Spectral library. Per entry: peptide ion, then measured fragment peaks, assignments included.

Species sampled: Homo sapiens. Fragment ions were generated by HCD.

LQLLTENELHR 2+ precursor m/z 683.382
131.119	23	?
175.120	17	y1
183.078	5	?
199.182	4	?
200.104	13	?
208.098	5	?
214.156	9	a2
225.125	16	b2-NH3
242.151	100	b2
312.179	13	y2
355.236	42	b3
425.263	8	y3
449.725	5	y7++
468.322	3	b4
554.303	7	y4
562.808	13	y9++
617.836	7	y10-H2O++
618.328	16	y10-NH3++
626.841	6	y10++
665.864	8	?
668.350	18	y5
674.372	5	p-H2O++
747.380	3	?
797.398	22	y6
811.901	4	?
876.422	5	?
880.436	3	y7-H2O
881.420	4	y7-NH3
897.440	5	?
898.442	88	y7
925.946	7	?
993.522	4	y8-H2O
994.511	4	?
1011.527	67	y8
1034.505	4	?
1106.594	4	y9-H2O
1107.594	7	y9-NH3
1124.611	87	y9
1233.589	4	?
1235.627	4	?
Estimated probability: 99%

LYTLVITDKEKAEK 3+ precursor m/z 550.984
129.103	18	y1-H2O
130.087	6	y1-NH3
136.076	100	Imm-Y
137.117	5	?
147.113	10	y1
185.165	16	internal-LV-CO
187.145	32	internal-TL-CO
213.160	11	internal-LV
215.139	34	internal-TL
249.160	90	a2
265.119	7	internal-YT
277.155	22	b2
314.208	21	internal-TLV
347.195	8	y3
360.193	14	b3-H2O
378.202	11	b3
474.755	6	y8++
475.287	5	y4
531.297	16	y9++
544.982	7	p-H2O+++
545.314	9	p-NH3+++
580.831	30	y10++
604.335	6	y5
637.372	18	y11++
653.351	8	?
678.891	5	y12-H2O++
679.389	14	b12-H2O++
687.897	79	y12++
692.888	5	?
704.313	5	?
707.361	10	?
732.430	9	y6
760.424	17	y13-H2O++
760.923	20	y13-NH3++
769.428	26	y13++
847.456	8	y7
888.438	6	?
948.501	32	y8
1061.588	30	y9
1160.653	15	y10
Estimated probability: 99%

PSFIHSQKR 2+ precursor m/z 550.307
110.072	17	Imm-H
120.082	26	Imm-F
127.088	13	?
129.103	10	?
136.077	9	?
157.098	10	a2
167.083	13	b2-H2O
175.120	27	y1
185.093	18	b2
187.088	6	?
204.136	11	?
211.145	6	?
233.166	6	?
235.123	10	?
258.163	10	?
286.158	7	?
314.152	27	b3-H2O
328.187	18	y5++
332.163	36	b3
346.931	6	?
384.729	7	y6++
400.258	27	?
417.252	14	a4
430.936	6	?
431.277	6	y3
435.277	9	?
445.247	6	b4
458.264	23	y7++
490.956	6	?
492.777	6	y8-H2O++
501.781	34	y8++
506.773	11	?
518.308	47	y4
541.303	15	p-H2O++
582.308	8	b5
655.368	100	y5
723.484	6	?
768.453	34	y6
915.521	19	y7
1002.557	22	y8
Estimated probability: 99%